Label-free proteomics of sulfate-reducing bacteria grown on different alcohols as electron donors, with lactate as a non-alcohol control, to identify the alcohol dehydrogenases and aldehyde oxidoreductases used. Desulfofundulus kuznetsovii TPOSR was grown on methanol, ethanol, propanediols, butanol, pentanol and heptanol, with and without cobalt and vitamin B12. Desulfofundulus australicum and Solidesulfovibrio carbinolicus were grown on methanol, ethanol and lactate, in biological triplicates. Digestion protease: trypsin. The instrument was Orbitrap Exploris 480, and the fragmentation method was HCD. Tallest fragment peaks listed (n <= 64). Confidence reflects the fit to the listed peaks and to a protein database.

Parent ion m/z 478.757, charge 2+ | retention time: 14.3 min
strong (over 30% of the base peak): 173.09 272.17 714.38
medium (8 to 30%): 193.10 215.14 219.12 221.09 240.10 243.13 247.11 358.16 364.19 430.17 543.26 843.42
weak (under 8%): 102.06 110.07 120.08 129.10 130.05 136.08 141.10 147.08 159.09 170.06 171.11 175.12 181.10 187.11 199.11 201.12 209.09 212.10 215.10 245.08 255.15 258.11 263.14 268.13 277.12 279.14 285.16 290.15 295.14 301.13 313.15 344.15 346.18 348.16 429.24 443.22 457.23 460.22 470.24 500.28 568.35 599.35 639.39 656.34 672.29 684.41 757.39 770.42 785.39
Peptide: IEDVIDPR
Estimated confidence: 99%
Next best: none
Modified residues: none; Molecular formula: C41H69N11O15; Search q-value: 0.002; Neutral mass: 955.499 Da; Stretches of unproven order: I5-D6
Labelled peaks: imm(E) = 102.06; y1+ = 175.12; int DV-CO = 187.11; int DV = 215.10; a2+ = 215.14; b2+ = 243.13; int ED = 245.08; y2-NH3+ = 255.15; y2+ = 272.17; int EDV = 344.15; b3+ = 358.16; a4+ = 429.24; b4+ = 457.23; parent-NH3++ = 470.24; y4+ = 500.28; y5+ = 599.35; y6+ = 714.38; y7+ = 843.42